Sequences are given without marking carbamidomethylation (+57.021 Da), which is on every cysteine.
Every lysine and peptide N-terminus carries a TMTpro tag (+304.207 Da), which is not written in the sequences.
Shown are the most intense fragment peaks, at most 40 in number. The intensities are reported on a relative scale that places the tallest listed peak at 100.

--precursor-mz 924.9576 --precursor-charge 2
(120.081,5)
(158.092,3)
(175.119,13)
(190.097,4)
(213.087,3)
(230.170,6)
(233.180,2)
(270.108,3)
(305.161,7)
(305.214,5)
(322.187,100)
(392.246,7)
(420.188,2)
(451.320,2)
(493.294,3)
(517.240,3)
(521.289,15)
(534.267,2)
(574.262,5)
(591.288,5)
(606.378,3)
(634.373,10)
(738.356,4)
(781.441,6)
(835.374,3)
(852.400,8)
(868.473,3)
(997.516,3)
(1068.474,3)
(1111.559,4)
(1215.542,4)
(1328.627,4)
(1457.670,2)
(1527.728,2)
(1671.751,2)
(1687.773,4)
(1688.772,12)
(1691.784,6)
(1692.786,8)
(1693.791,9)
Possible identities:
1) SEIFSENFGPDFR: 0.99
Modifications: only the fixed ones
Molecular formula: C78[13C]7H122N18[15N]2O26
Calculated monoisotopic mass: 1847.9015 Da
Share of listed intensity explained: 81%
Bond coverage: 11 of 12
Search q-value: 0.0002
Fragment matches:
(120.081,5) imm F
(158.092,3) y1-NH3
(175.119,13) y1
(190.097,4) unknown
(213.087,3) internal-PD
(230.170,6) unknown
(233.180,2) unknown
(270.108,3) internal-GPD
(305.161,7) y2-NH3
(305.214,5) cleaved tag
(322.187,100) y2
(392.246,7) b1
(420.188,2) y3-NH3
(451.320,2) unknown
(493.294,3) a2
(517.240,3) y4-NH3
(521.289,15) b2
(534.267,2) y4
(574.262,5) y5-NH3
(591.288,5) y5
(606.378,3) a3
(634.373,10) b3
(738.356,4) y6
(781.441,6) b4
(835.374,3) y7-NH3
(852.400,8) y7
(868.473,3) b5
(997.516,3) b6
(1068.474,3) y9
(1111.559,4) b7
(1215.542,4) y10
(1328.627,4) y11
(1457.670,2) y12
(1527.728,2) b11
(1671.751,2) unknown
(1687.773,4) unknown
(1688.772,12) unknown
(1691.784,6) unknown
(1692.786,8) unknown
(1693.791,9) unknown

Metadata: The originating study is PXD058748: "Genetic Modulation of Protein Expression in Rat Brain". Material from Rattus norvegicus was analysed. The digesting enzyme was trypsin. The instrument in this experiment was Orbitrap Fusion; ions were fragmented by HCD.